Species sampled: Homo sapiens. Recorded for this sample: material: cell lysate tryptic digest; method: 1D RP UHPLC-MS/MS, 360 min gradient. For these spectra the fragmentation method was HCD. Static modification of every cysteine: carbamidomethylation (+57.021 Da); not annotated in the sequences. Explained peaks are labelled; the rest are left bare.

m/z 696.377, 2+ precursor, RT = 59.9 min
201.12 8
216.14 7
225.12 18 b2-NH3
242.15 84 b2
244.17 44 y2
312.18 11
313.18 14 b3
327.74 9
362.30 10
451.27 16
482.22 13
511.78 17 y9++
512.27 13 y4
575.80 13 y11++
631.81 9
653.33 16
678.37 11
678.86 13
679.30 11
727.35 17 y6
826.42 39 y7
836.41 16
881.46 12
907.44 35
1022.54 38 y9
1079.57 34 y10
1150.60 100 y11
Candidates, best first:
1. LQAGPVVNTHMPK - 99%
Modified residues: none
Molecular formula: C61H102N18O17S
Theoretical neutral mass: 1390.7391 Da
Matched intensity: 69%
Bond coverage: 7 of 12
Source protein: Splicing factor 3B subunit 4 (SF3B4, Q15427)
Position in protein: 34-46
Protein's organism: Homo sapiens
Measured neutral mass: 1390.739 Da
Order taken from the database: L1-Q2, P5-V6, N8-T9, H10-M11, P12-K13